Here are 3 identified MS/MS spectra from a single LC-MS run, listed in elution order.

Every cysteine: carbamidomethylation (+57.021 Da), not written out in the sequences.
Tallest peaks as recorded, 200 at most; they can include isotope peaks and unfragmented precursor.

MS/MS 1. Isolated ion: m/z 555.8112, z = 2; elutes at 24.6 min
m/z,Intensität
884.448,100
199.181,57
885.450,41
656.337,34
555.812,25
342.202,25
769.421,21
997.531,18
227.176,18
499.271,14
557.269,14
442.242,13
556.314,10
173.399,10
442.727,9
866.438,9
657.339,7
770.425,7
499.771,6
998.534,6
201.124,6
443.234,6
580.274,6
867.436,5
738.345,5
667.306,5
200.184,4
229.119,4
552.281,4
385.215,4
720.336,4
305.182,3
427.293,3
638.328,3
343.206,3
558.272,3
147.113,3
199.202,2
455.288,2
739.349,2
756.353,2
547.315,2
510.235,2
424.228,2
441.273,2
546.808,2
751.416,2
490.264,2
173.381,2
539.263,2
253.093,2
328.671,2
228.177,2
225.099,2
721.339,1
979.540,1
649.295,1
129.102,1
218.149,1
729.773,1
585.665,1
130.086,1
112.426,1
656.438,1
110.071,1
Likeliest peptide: LLDIVDHSAK
Confidence: 0.99
Molecular formula: C49H83N13O16; Organism: Ferrimicrobium acidiphilum; Measured neutral mass: 1109.608 Da; Order not shown by the fragments: V5-D6
Fragment assignments: 147.113 [y1] | 218.149 [y2] | 305.182 [y3] | 442.242 [y4] | 656.337 [y6] | 328.671 [y6^2+] | 769.421 [y7] | 385.215 [y7^2+] | 884.448 [y8] | 442.727 [y8^2+] | 997.531 [y9] | 499.271 [y9^2+] | 227.176 [b2] | 342.202 [b3] | 455.288 [b4] | 129.102 [y1-H2O] | 130.086 [y1-NH3] | 201.124 [y2-NH3] | 424.228 [y4-H2O] | 539.263 [y5-H2O] | 638.328 [y6-H2O] | 751.416 [y7-H2O] | 866.438 [y8-H2O] | 490.264 [y9-H2O^2+] | 199.181 [a2] | 427.293 [a4] | 546.808 [parent-H2O^2+] | 555.812 [parent^2+] | 225.099 [HS internal] | 229.119 [LD internal] | 253.093 [DH internal] | 441.273 [LDIV internal] | 110.071 [imm. H] | 200.184 [a2 M+1] | 228.177 [b2 M+1] | 343.206 [b3 M+1] | 499.771 [y9^2+ M+1] | 547.315 [parent-H2O^2+ M+1] | 556.314 [parent^2+ M+1] | 657.339 [y6 M+1] | 770.425 [y7 M+1] | 867.436 [y8-H2O M+1] | 885.450 [y8 M+1] | 998.534 [y9 M+1]

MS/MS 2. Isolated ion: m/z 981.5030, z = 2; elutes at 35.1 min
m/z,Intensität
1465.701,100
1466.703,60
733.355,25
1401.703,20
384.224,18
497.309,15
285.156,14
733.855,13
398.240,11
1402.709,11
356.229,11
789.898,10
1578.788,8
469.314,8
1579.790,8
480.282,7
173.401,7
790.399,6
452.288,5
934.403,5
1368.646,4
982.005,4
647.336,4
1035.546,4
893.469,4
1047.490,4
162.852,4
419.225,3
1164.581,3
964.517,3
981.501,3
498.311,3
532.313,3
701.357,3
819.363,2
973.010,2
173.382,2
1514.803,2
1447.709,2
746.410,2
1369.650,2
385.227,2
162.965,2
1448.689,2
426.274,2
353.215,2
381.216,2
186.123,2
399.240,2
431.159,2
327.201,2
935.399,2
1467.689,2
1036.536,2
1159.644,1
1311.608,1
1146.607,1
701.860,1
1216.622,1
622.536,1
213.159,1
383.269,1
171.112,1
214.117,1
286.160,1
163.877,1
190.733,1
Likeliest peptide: VANVLPGM(+15.99)EAAFVDIGTNK
Confidence: 0.99
Molecular formula: C86H140N22O28S; Organism: Ferrimicrobium acidiphilum; Measured neutral mass: 1960.991 Da; Order not shown by the fragments: V1-A2, G16-K19
Fragment assignments: 419.225 [y4] | 532.313 [y5] | 647.336 [y6] | 746.410 [y7] | 893.469 [y8] | 964.517 [y9] | 1035.546 [y10] | 1164.581 [y11] | 1311.608 [y12] | 1368.646 [y13] | 1465.701 [y14] | 733.355 [y14^2+] | 1578.788 [y15] | 789.898 [y15^2+] | 171.112 [b2] | 285.156 [b3] | 384.224 [b4] | 497.309 [b5] | 1216.622 [b12] | 1401.703 [y14-CH4SO] | 1447.709 [y14-H2O] | 1448.689 [y14-NH3] | 701.357 [y14-CH4SO^2+] | 480.282 [b5-NH3] | 356.229 [a4] | 469.314 [a5] | 981.501 [parent^2+] | 186.123 [NV-CO internal] | 213.159 [VL internal] | 214.117 [NV internal] | 327.201 [NVL internal] | 398.240 [ANVL internal] | 431.159 [PGM(+15.99)E internal] | 286.160 [b3 M+1] | 385.227 [b4 M+1] | 399.240 [ANVL internal M+1] | 498.311 [b5 M+1] | 701.860 [y14-CH4SO^2+ M+1] | 733.855 [y14^2+ M+1] | 790.399 [y15^2+ M+1] | 982.005 [parent^2+ M+1] | 1369.650 [y13 M+1] | 1402.709 [y14-CH4SO M+1] | 1466.703 [y14 M+1] | 1579.790 [y15 M+1]

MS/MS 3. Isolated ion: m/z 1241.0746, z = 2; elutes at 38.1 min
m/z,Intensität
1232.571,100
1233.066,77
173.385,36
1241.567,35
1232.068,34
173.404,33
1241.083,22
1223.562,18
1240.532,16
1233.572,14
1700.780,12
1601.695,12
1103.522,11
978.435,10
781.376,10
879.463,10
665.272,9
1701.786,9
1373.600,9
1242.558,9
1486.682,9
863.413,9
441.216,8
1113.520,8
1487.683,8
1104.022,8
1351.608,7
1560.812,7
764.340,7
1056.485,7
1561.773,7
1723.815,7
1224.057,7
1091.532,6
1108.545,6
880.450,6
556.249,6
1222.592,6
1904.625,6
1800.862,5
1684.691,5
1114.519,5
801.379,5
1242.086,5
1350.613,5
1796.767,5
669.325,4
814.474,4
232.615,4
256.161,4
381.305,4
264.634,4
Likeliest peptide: QFGPDHVVDLMEGGTTQLDYMK
Confidence: 0.90
Molecular formula: C108H165N27O36S2; Organism: Ferrimicrobium acidiphilum; Measured neutral mass: 2480.135 Da; Order not shown by the fragments: Q1-F2, G3-V7, M11-E12, G14-Q17, Y20-K22
Fragment assignments: 441.216 [y3] | 556.249 [y4] | 669.325 [y5] | 1056.485 [y9] | 1113.520 [y10] | 1373.600 [y12] | 1486.682 [y13] | 1601.695 [y14] | 1700.780 [y15] | 1103.522 [y20^2+] | 781.376 [b7] | 1108.545 [b10] | 665.272 [b6-NH3] | 764.340 [b7-NH3] | 863.413 [b8-NH3] | 978.435 [b9-NH3] | 1091.532 [b10-NH3] | 1350.613 [b12-H2O] | 1351.608 [b12-NH3] | 1232.068 [parent-H2O^2+] | 1232.571 [parent-NH3^2+] | 1104.022 [y20^2+ M+1] | 1114.519 [y10 M+1] | 1233.066 [parent-NH3^2+ M+1] | 1233.572 [parent-NH3^2+ M+2] | 1487.683 [y13 M+1] | 1701.786 [y15 M+1]

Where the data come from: Material from Ferrimicrobium acidiphilum DSM 19497 was analysed. Conditions of this sample: run type: fraction series; strain: DSM 19497; material: cells; fraction: basic reverse phase fraction 10. Digested with trypsin. Run on Orbitrap Fusion, fragmented with HCD.